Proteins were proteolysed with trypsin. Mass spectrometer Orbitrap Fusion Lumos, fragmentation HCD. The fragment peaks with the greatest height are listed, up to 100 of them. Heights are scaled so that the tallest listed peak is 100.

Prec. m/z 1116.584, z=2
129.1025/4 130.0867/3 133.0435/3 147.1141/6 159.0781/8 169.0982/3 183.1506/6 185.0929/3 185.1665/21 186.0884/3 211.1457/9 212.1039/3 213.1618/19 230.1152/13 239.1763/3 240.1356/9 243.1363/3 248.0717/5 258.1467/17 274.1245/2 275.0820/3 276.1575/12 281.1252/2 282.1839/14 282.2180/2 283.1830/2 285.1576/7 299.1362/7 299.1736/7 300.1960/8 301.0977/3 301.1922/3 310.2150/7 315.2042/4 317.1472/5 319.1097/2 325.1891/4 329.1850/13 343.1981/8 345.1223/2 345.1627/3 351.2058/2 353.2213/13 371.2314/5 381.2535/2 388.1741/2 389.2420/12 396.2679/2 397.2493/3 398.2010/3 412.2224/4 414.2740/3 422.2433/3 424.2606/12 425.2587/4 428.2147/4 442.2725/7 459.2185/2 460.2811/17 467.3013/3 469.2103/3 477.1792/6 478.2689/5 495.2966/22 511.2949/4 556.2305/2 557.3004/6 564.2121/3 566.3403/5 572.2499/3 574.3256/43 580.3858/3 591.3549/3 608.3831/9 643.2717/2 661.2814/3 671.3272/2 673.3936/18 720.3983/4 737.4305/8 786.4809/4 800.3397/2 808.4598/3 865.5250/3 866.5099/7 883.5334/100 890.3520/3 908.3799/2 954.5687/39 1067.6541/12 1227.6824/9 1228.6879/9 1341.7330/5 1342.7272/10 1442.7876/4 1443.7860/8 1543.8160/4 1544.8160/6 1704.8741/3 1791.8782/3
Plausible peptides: {"IVSAASC(cam)TTNC(cam)LAPLVNALEK": 0.99}
Matched intensity: 80% | Bonds covered: 18 of 20 | Measured neutral mass: 2231.153 Da | Residues the ladder does not order: I1-V2, S6-C7
Peak assignments: 147.1141 y1+ | 276.1575 y2+ | 389.2420 y3+ | 460.2811 y4+ | 574.3256 y5+ | 673.3936 y6+ | 786.4809 y7+ | 883.5334 y8+ | 954.5687 y9+ | 1067.6541 y10+ | 1227.6824 y11+ | 1341.7330 y12+ | 1442.7876 y13+ | 1543.8160 y14+ | 213.1618 b2+ | 300.1960 b3+ | 371.2314 b4+ | 442.2725 b5+ | 129.1025 y1-H2O+ | 130.0867 y1-NH3+ | 258.1467 y2-H2O+ | 557.3004 y5-NH3+ | 865.5250 y8-H2O+ | 866.5099 y8-NH3+ | 282.1839 b3-H2O+ | 353.2213 b4-H2O+ | 424.2606 b5-H2O+ | 511.2949 b6-H2O+ | 671.3272 b7-H2O+ | 185.1665 a2+ | 414.2740 a5+ | 159.0781 internal SA | 169.0982 internal AP | 183.1506 internal PL-CO | 186.0884 internal NA | 211.1457 internal PL | 212.1039 internal SAA-H2O | 230.1152 internal SAA | 243.1363 internal LE | 248.0717 internal SC(cam) | 274.1245 internal C(cam)L | 275.0820 internal NC(cam) | 285.1576 internal VNA | 299.1362 internal TTN-H2O | 299.1736 internal NAL | 301.0977 internal ASC(cam)-H2O | 310.2150 internal PLV | 317.1472 internal TTN | 319.1097 internal ASC(cam) | 329.1850 internal VSAA | 345.1627 internal C(cam)LA | 381.2535 internal APLV | 428.2147 internal NALE | 477.1792 internal C(cam)TTN | 495.2966 internal PLVNA | 608.3831 internal PLVNAL | 133.0435 imm(C(cam)) | 1228.6879 y11+ iso1 | 1544.8160 y14+ iso1